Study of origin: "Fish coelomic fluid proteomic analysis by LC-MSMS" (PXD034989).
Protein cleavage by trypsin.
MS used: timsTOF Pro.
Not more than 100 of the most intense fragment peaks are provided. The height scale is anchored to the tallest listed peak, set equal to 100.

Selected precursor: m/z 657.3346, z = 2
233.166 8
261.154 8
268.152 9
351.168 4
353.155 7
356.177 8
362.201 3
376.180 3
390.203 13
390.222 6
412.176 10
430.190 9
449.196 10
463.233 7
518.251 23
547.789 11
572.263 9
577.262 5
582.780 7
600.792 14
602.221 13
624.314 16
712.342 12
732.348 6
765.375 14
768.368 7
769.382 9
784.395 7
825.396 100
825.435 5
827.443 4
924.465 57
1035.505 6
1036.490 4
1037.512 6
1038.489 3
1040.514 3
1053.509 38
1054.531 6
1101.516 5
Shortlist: {"LFEVGGSPHNTR": "99%"}
Modified residues: none
Chemical formula: C57H88N18O18
Theoretical neutral mass: 1312.6524 Da
Precursor error: +1.7 ppm
Share of listed intensity explained: 64%
Peaks accounted for: {"233.166": "a2", "353.155": "internal HNT", "356.177": "y6 2+", "362.201": "a3", "376.180": "y7-NH3 2+", "390.203": "b3", "518.251": "y10-H2O 2+", "600.792": "y11 2+", "624.314": "y5", "768.368": "y7", "769.382": "b8-H2O", "825.396": "y8", "924.465": "b9", "1035.505": "y10-H2O", "1036.490": "y10-NH3", "1038.489": "b10", "1053.509": "y10"}